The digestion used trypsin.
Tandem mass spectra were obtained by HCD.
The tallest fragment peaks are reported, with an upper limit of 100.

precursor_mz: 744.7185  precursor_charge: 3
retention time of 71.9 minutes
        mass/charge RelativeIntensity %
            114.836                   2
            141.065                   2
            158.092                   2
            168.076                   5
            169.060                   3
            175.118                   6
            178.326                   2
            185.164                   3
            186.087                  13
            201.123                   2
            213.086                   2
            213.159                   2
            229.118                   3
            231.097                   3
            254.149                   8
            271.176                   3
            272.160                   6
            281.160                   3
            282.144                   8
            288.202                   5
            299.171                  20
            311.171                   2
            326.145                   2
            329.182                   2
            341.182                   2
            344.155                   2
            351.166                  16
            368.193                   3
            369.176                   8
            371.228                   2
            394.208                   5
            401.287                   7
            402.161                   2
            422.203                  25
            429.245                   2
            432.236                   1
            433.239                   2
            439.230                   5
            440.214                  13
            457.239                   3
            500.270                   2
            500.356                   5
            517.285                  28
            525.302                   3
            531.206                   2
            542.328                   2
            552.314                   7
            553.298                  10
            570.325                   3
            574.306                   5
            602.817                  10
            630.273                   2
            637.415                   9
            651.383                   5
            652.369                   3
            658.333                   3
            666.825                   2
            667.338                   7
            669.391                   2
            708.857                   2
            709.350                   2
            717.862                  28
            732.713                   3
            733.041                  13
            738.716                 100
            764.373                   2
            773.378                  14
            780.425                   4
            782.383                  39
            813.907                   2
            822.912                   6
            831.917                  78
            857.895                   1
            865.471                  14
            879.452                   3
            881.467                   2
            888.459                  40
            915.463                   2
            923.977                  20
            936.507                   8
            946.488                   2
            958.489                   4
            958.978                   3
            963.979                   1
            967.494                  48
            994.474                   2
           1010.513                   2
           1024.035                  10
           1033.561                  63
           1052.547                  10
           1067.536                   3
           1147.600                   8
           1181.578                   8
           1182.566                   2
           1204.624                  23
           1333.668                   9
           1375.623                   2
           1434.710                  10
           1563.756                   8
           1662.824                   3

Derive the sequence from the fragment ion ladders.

The uncharged mass of the precursor at m/z 744.7185 (3+) is 2231.134 Da.

In the y series, reading runs from the C-terminus and begins at water plus a proton (19.018):
y1 175.118: +156.100 = R
y2 288.202: +113.084 = L/I
y3 401.287: +113.085 = L/I
y4 500.356: +99.069 = V
y5 637.415: +137.059 = H
y6 865.471: +228.056 = C(+125.05)
y7 936.507: +71.036 = A
y8 1033.561: +97.054 = P
y9 1147.600: +114.039 = N
y10 1204.624: +57.024 = G
y11 1333.668: +129.044 = E
y12 1434.710: +101.042 = T
y13 1563.756: +129.046 = E
y14 1662.824: +99.068 = V
What remains between the final y ion and the whole peptide (MH+)? 569.32 = a stretch that the mass alone does not identify

b ladder, starting at 1.007 for a proton, read from the N-terminus:
b2 186.087: +185.080 = a gap consistent with A + N, or G + Q
b3 299.171: +113.084 = L/I
b5 457.239: +158.068 = a gap consistent with A + S, or G + T
b6 570.325: +113.086 = L/I
b7 669.391: +99.066 = V

Combined: {185.080}L{158.068}LVETEGNPAC(+125.05)HVLLR. These steps give only the mass of each gap. L is written for L/I.

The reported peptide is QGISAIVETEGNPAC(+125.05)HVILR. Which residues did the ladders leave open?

QG accounts for the 185.080 gap (calc. 185.080).
SA accounts for the 158.068 gap (calc. 158.069).
Peptide mass: 2231.137 Da (calculated).

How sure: 99%
Peak labels:
- a2+, 158.092
- b2-H2O+, 168.076
- b2-NH3+, 169.060
- y1+, 175.118
- int. IV-CO, 185.164
- b2+, 186.087
- int. IS, 201.123
- int. ET-H2O, 213.086
- int. IV, 213.159
- int. VE, 229.118
- int. ET, 231.097
- int. ISA-H2O, 254.149
- a3+, 271.176
- int. ISA, 272.160
- b3-H2O+, 281.160
- b3-NH3+, 282.144
- y2+, 288.202
- b3+, 299.171
- int. GISA, 329.182
- b4-H2O+, 368.193
- b4-NH3+, 369.176
- int. SAIV, 371.228
- y3+, 401.287
- int. TEGN, 402.161
- a5+, 429.245
- y6++, 433.239
- b5-H2O+, 439.230
- b5-NH3+, 440.214
- b5+, 457.239
- y4+, 500.356
- y8++, 517.285
- a6+, 542.328
- b6-H2O+, 552.314
- b6-NH3+, 553.298
- b6+, 570.325
- y9++, 574.306
- y10++, 602.817
- y5+, 637.415
- b7-H2O+, 651.383
- b7-NH3+, 652.369
- y11-H2O++, 658.333
- y11++, 667.338
- b7+, 669.391
- y12-H2O++, 708.857
- y12-NH3++, 709.350
- y12++, 717.862
- precursor-H2O+++, 738.716
- y13-H2O++, 773.378
- b8-H2O+, 780.425
- y13++, 782.383
- y14-H2O++, 822.912
- y14++, 831.917
- b16-H2O++, 857.895
- y6+, 865.471
- y15-H2O++, 879.452
- b9-H2O+, 881.467
- y15++, 888.459
- y16-NH3++, 915.463
- y16++, 923.977
- y7+, 936.507
- y17-H2O++, 958.489
- y17-NH3++, 958.978
- b18-H2O++, 963.979
- y17++, 967.494
- b10-H2O+, 1010.513
- y18++, 1024.035
- y8+, 1033.561
- y19++, 1052.547
- b11-H2O+, 1067.536
- y9+, 1147.600
- b12-H2O+, 1181.578
- b12-NH3+, 1182.566
- y10+, 1204.624
- y11+, 1333.668
- y12+, 1434.710
- y13+, 1563.756
- y14+, 1662.824